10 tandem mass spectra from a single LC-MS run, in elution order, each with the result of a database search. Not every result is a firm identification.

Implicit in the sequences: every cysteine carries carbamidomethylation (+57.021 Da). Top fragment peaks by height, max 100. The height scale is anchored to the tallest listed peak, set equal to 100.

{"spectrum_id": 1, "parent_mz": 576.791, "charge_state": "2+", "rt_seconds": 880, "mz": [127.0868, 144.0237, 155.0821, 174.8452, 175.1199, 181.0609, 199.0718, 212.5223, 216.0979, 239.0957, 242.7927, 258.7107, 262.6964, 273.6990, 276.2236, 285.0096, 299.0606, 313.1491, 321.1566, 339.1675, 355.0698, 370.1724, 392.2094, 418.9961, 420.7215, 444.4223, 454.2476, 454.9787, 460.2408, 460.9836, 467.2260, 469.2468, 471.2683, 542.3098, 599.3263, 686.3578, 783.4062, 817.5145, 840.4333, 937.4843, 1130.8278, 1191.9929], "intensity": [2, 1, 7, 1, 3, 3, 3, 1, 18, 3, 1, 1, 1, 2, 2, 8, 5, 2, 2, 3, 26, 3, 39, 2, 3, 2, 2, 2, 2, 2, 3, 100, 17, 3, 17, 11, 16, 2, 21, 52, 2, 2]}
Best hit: SQPGPSGAPAQR - high, 99%
Assignments: PG-CO internal (127.0868), PG internal (155.0821), y1 (175.1199), b2-NH3 (199.0718), b2 (216.0979), b3 (313.1491), PGPS internal (339.1675), b4 (370.1724), y8²⁺ (392.2094), y9²⁺ (420.7215), y10-H2O²⁺ (460.2408), b5 (467.2260), y10²⁺ (469.2468), y4 (471.2683), y5 (542.3098), y6 (599.3263), y7 (686.3578), y8 (783.4062), y9 (840.4333), y10 (937.4843)

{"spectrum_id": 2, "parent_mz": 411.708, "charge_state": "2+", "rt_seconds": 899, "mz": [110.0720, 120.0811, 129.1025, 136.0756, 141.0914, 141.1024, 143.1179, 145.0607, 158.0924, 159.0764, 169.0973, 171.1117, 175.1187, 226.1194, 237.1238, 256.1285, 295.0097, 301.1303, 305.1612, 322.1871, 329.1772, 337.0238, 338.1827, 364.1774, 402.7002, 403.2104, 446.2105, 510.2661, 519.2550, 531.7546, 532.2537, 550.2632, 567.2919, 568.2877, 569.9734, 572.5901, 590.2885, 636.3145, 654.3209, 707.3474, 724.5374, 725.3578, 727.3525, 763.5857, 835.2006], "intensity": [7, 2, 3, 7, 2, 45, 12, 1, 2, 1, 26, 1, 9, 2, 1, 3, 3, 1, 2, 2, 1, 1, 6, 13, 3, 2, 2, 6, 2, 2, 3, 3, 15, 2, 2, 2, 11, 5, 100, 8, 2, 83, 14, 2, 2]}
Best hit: PASGSTFR - high, 99%
Assignments: imm F (120.0811), a2 (141.1024), SG internal (145.0607), y1-NH3 (158.0924), AS internal (159.0764), b2 (169.0973), y1 (175.1187), b3 (256.1285), y2-NH3 (305.1612), y2 (322.1871), p-H2O²⁺ (402.7002), y4 (510.2661), y5-NH3 (550.2632), y5 (567.2919), y6-H2O (636.3145), y6 (654.3209), y7-H2O (707.3474), y7 (725.3578)

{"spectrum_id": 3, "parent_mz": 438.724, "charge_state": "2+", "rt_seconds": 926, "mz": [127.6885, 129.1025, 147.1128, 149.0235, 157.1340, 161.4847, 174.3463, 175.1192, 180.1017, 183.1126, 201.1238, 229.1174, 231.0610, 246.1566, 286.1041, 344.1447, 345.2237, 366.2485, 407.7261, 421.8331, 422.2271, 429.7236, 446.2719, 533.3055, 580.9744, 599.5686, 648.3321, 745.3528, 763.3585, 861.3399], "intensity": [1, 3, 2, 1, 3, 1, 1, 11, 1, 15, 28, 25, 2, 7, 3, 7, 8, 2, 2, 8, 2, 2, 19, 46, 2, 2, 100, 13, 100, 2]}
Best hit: LDDSTVAR - high, 99%
Assignments: y1 (175.1192), a2 (201.1238), b2 (229.1174), DD internal (231.0610), y2 (246.1566), b3 (344.1447), y3 (345.2237), p-H2O²⁺ (429.7236), y4 (446.2719), y5 (533.3055), y6 (648.3321), y7-H2O (745.3528), y7 (763.3585)

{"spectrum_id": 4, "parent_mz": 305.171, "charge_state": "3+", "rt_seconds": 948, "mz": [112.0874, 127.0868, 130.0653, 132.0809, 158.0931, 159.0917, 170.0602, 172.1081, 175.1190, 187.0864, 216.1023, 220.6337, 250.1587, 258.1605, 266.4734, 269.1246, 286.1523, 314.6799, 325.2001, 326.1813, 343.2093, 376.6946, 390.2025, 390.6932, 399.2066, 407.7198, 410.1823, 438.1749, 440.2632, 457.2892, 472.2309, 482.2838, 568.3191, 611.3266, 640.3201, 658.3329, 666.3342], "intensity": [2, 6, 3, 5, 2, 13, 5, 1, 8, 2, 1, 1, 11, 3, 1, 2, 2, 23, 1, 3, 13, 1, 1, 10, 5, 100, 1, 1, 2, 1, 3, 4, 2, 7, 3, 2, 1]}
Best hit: VWERPAR - high, 99%
Assignments: imm R-NH3 (112.0874), y1-NH3 (158.0931), imm W (159.0917), y3²⁺ (172.1081), y1 (175.1190), y4²⁺ (250.1587), a2 (258.1605), b2 (286.1523), y5²⁺ (314.6799), y3-H2O (325.2001), y3-NH3 (326.1813), y3 (343.2093), y6-NH3²⁺ (399.2066), y6²⁺ (407.7198), WER internal (472.2309), y4-NH3 (482.2838), y5-NH3 (611.3266)

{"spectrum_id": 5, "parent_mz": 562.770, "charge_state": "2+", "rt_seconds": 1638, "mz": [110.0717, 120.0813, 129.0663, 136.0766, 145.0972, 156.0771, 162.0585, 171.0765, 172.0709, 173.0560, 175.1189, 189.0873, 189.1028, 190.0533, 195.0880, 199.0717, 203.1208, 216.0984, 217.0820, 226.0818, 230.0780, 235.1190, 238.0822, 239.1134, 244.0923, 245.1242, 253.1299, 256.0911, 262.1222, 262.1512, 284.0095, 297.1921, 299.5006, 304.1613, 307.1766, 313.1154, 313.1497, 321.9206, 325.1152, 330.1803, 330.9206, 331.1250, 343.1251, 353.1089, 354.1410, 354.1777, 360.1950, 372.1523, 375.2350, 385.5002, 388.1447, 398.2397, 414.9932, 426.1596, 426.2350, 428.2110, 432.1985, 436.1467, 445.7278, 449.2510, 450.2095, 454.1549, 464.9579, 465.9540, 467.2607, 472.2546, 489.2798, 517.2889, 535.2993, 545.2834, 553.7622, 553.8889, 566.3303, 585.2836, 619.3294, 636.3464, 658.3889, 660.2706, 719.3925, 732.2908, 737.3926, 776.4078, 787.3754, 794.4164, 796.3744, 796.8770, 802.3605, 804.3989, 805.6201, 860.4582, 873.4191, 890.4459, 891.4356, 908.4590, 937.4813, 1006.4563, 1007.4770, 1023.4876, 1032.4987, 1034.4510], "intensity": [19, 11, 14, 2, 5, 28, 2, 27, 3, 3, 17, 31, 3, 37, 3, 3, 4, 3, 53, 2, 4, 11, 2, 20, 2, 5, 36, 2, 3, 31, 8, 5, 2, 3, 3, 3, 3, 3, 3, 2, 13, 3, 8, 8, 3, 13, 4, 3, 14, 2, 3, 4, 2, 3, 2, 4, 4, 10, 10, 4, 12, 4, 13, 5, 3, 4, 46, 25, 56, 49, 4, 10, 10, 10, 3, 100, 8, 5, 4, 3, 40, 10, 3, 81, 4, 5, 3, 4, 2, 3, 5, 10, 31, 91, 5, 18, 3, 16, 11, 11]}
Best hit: TDNGTFNLSR - high, 99%
Assignments: imm F (120.0813), NG internal (172.0709), y1 (175.1189), a2 (189.0873), b2-H2O (199.0717), b2 (217.0820), DN internal (230.0780), y2-NH3 (245.1242), y2 (262.1512), b3-H2O (313.1154), b3 (331.1250), y6-H2O²⁺ (360.1950), y3 (375.2350), b4 (388.1447), y8-H2O²⁺ (445.7278), y4-NH3 (472.2546), y4 (489.2798), p-H2O²⁺ (553.7622), y5 (636.3464), b7-H2O (732.2908), y6 (737.3926), y7-H2O (776.4078), y7 (794.4164), y8-H2O (890.4459), y8-NH3 (891.4356), y8 (908.4590), y9-NH3 (1006.4563), y9 (1023.4876)

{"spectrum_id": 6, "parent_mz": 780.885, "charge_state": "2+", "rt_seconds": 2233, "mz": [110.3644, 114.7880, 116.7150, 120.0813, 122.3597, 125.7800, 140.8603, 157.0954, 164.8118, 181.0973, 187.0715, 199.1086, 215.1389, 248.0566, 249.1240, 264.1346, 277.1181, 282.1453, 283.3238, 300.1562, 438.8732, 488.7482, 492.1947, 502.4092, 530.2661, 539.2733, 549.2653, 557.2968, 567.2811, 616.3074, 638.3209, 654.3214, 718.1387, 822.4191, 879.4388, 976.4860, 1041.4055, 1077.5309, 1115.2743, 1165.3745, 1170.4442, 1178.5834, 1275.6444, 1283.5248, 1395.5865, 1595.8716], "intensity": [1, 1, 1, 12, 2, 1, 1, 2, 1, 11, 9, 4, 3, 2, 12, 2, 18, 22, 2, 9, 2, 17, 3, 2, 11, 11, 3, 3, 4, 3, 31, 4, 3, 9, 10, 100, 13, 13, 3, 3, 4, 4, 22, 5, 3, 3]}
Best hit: EGVPTTPGPASGSTFR - high, 99%
Assignments: imm F (120.0813), PT-H2O internal (181.0973), b2 (187.0715), PT internal (199.1086), TF internal (249.1240), PTT-H2O internal (282.1453), PTT internal (300.1562), y10²⁺ (488.7482), y11-H2O²⁺ (530.2661), y11²⁺ (539.2733), y5 (567.2811), y13²⁺ (638.3209), y6 (654.3214), y8 (822.4191), y9 (879.4388), y10 (976.4860), y11 (1077.5309), y12 (1178.5834), y13 (1275.6444)

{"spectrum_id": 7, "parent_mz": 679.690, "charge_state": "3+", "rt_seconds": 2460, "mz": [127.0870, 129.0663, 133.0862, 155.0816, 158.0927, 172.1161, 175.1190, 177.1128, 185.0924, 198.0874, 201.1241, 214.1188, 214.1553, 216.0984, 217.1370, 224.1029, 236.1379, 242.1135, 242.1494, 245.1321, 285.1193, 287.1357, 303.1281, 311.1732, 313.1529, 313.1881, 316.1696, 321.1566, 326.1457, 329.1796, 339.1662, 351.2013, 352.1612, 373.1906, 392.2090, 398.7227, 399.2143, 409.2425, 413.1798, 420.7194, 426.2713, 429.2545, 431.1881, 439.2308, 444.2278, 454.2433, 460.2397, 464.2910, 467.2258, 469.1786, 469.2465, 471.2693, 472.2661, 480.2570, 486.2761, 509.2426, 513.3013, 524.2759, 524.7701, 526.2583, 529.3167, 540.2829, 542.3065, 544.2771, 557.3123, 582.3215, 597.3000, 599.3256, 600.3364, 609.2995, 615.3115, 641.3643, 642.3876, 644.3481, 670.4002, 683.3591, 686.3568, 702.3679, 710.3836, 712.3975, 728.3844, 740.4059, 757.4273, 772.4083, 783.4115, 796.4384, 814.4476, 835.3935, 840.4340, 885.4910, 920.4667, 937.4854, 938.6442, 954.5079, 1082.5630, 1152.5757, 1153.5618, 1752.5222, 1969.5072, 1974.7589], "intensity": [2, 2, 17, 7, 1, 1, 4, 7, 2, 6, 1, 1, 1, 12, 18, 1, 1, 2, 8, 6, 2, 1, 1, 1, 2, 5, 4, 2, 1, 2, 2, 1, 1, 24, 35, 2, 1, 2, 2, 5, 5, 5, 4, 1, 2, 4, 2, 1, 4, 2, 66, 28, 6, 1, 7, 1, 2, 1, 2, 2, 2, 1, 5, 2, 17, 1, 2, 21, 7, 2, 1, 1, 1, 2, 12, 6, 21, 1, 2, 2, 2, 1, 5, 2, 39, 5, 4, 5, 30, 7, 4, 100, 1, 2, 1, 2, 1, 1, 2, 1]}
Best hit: MIQLALSGASQPGPSGAPAQR - high, 99%
Assignments: PG-CO internal (127.0870), GA internal (129.0663), PG internal (155.0816), y1-NH3 (158.0927), y1 (175.1190), PS internal (185.0924), SQ-H2O internal (198.0874), LS internal (201.1241), IQ-CO internal (214.1553), SQ internal (216.0984), a2 (217.1370), GPS-H2O internal (224.1029), y4²⁺ (236.1379), GPS internal (242.1135), IQ internal (242.1494), b2 (245.1321), ASQ internal (287.1357), SGAS internal (303.1281), SQP internal (313.1529), QLA internal (313.1881), ALSG internal (329.1796), PGPS internal (339.1662), b3 (373.1906), y8²⁺ (392.2090), y9²⁺ (420.7194), IQLA internal (426.2713), y4-NH3 (454.2433), y10-H2O²⁺ (460.2397), PGPSGA internal (467.2258), y10²⁺ (469.2465), y4 (471.2693), b4 (486.2761), y11-H2O²⁺ (524.2759), a5 (529.3167), b5-NH3 (540.2829), y5 (542.3065), b5 (557.3123), y6 (599.3256), b6 (670.4002), y7 (686.3568), b7-NH3 (740.4059), b7 (757.4273), y8 (783.4115), b8-H2O (796.4384), b8 (814.4476), y9 (840.4340), b9 (885.4910), y10-NH3 (920.4667), y10 (937.4854), b10-H2O (954.5079), b11-H2O (1082.5630), y12 (1152.5757)

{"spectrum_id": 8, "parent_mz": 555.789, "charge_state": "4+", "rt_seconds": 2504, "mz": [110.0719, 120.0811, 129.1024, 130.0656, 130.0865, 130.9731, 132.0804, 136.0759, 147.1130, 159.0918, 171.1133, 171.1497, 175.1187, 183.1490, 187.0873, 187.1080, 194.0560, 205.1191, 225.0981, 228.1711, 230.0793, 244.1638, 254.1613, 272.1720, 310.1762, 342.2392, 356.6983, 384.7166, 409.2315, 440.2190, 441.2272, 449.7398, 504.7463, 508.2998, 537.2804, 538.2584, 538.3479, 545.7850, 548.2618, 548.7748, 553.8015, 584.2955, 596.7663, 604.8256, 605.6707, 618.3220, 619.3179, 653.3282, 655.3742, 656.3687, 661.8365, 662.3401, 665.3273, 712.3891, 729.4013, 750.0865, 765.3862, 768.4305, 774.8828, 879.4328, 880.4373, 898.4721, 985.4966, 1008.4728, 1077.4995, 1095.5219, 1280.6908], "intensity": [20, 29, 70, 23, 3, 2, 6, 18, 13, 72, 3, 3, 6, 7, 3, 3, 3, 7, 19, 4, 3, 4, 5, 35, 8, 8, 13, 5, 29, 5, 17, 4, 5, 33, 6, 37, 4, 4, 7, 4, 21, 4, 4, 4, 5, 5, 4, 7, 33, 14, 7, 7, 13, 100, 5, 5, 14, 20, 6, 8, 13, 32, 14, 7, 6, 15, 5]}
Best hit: KVPRPDALDNESWGFVHPR - high, 99%
Assignments: imm H (110.0719), imm F (120.0811), imm W (159.0918), y1 (175.1187), y3²⁺ (205.1191), b2 (228.1711), DN internal (230.0793), y2-H2O (254.1613), y2 (272.1720), y6²⁺ (356.6983), y3 (409.2315), y7-NH3²⁺ (441.2272), y7²⁺ (449.7398), y4 (508.2998), PRPDA internal (537.2804), y14³⁺ (548.2618), y9-H2O²⁺ (548.7748), b10²⁺ (553.8015), b11²⁺ (618.3220), b12-NH3²⁺ (653.3282), y5 (655.3742), b12²⁺ (661.8365), b12²⁺+i (662.3401), y6 (712.3891), b14-NH3²⁺ (774.8828), y7 (898.4721), y8 (985.4966)

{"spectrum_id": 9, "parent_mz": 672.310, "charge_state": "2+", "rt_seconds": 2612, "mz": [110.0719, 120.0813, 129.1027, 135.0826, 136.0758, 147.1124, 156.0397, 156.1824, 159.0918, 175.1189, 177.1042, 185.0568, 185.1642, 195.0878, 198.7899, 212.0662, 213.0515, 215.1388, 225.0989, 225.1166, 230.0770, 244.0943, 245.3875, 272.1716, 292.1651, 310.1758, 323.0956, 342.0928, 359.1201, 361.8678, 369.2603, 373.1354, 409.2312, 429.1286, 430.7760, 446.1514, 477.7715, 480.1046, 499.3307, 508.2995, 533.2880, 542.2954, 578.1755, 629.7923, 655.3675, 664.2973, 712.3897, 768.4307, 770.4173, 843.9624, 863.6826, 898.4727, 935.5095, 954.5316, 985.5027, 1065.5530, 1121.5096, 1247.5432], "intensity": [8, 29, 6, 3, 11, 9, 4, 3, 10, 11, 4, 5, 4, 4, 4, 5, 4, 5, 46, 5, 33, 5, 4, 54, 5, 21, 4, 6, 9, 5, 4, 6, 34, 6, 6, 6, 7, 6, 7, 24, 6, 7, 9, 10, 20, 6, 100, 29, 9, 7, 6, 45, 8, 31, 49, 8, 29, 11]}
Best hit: DNESWGFVHPR - high, 99%
Assignments: imm H (110.0719), imm F (120.0813), imm W (159.0918), y1 (175.1189), b2-H2O (212.0662), b2-NH3 (213.0515), b2 (230.0770), NE internal (244.0943), y2 (272.1716), b3-NH3 (342.0928), b3 (359.1201), y3 (409.2312), b4-NH3 (429.1286), b4 (446.1514), y4 (508.2995), y5 (655.3675), y6 (712.3897), y7 (898.4727), y8 (985.5027)

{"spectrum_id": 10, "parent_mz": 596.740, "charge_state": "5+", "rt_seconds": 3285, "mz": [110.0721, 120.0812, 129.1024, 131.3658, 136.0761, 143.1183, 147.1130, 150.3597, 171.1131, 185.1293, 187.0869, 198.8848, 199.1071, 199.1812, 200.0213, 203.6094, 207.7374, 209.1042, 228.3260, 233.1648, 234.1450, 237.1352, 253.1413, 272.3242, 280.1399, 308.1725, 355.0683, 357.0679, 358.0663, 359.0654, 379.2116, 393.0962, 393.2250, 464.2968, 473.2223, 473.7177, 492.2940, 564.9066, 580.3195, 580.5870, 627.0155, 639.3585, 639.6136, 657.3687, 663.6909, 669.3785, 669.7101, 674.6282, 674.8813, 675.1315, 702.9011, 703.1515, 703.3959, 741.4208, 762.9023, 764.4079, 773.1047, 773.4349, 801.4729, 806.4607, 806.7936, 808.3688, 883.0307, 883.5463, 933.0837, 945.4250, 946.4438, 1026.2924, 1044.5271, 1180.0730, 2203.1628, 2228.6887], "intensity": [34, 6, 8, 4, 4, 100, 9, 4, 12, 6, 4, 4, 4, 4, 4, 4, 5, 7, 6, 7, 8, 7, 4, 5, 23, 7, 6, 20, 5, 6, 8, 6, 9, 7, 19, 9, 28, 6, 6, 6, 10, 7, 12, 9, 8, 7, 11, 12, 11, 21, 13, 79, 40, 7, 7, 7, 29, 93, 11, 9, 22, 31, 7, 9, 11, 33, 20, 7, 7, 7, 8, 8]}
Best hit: GILAAHVPTLQVLRPGLVVVHAEDGTTSK isolated at M+1 - low, 50%; or GILAAHVPTLQ[Deamidated]VLRPGLVVVHAEDGTTSK - low, 40%
Assignments (first sequence): imm H (110.0721), y1-H2O (129.1024), a2 (143.1183), y1 (147.1130), b2 (171.1131), y2 (234.1450), AAH internal (280.1399), AHV internal (308.1725), AAHV internal (379.2116), LAAH internal (393.2250), y9²⁺ (473.2223), y19³⁺ (669.3785), y19³⁺+i (669.7101), y22³⁺ (773.1047), y22³⁺+i (773.4349), y8 (808.3688), y9 (945.4250)

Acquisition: The biological material was derived from Homo sapiens. Fragment ions were generated by HCD.